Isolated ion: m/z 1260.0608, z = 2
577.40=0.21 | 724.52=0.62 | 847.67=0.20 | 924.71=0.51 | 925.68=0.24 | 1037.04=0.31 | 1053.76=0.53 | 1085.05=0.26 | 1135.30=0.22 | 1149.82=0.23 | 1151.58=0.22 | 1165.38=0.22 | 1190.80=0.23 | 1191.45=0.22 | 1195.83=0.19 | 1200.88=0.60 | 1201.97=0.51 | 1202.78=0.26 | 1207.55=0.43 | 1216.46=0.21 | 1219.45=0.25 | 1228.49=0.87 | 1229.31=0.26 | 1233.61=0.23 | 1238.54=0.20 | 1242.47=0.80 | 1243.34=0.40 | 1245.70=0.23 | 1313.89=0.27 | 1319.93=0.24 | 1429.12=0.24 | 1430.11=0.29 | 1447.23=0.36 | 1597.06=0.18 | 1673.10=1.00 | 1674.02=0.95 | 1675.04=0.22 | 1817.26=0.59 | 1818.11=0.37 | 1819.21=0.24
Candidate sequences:
  EGM(ox)GGPSAGSPFDIFESLFSGGGGSR | 90%
Modified residues: oxidation on M3
Error: -0.0 ppm
Matched intensity: 50%
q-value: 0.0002
Taxon: Selaginella moellendorffii
Measured neutral mass: 2518.107 Da
Stretches of unproven order: G2-A8, G9-S10, P11-F12, S17-L18, S20-R26
What each peak is:
577.40 y7
724.52 y8
847.67 b10
924.71 y10
925.68 y10 13C
1053.76 y11
1195.83 y25++
1200.88 y12
1201.97 y12 13C
1313.89 y13
1319.93 b14
1429.12 y14
1673.10 y16
1674.02 y16 13C
1817.26 y18
1818.11 y18 13C

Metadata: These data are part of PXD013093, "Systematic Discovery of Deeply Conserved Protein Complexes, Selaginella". The sample under study is from Selaginella moellendorffii. Sample details: run type: fraction series; material: green tissue; extract: native protein extract, size exclusion chromatography; fraction: SEC fraction 04. The enzyme used for digestion was trypsin. Acquired on Orbitrap Fusion Lumos. Fragments were measured at unit resolution, so match them within 0.5 m/z.